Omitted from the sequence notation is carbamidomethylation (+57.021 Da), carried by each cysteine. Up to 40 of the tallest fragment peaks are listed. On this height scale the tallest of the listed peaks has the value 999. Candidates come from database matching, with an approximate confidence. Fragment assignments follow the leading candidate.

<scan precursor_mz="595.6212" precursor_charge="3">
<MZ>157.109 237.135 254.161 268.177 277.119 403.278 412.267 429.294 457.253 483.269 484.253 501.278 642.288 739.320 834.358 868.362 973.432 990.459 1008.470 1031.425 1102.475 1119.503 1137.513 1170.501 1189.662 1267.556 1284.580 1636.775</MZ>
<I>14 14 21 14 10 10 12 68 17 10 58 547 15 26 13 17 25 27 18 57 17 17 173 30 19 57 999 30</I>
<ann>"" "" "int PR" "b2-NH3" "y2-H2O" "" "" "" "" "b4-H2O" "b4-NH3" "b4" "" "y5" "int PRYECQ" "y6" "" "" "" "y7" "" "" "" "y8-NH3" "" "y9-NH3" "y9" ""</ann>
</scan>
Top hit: RKTDPRYECQREF
Match confidence: 90%
Molecular formula: C75H117N25O24S | Calculated mass: 1783.8424 Da | Precursor mass error: -0.4 ppm | Share of listed intensity explained: 80% | Bonds covered: 4 of 12 | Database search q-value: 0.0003 | Protein match: Probable citrate synthase, mitochondrial (cts-1, P34575) | Position in protein: 353-365 | Taxon: Caenorhabditis elegans | Measured neutral mass: 1783.842 Da | Order not fixed by the main ion series: R1-D4, P5-R6, C9-F13

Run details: Taxonomy: Caenorhabditis elegans. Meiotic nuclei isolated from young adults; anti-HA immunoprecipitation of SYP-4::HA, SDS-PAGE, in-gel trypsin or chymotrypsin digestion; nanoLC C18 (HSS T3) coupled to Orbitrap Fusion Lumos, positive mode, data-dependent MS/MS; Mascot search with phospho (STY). Proteins were proteolysed with chymotrypsin.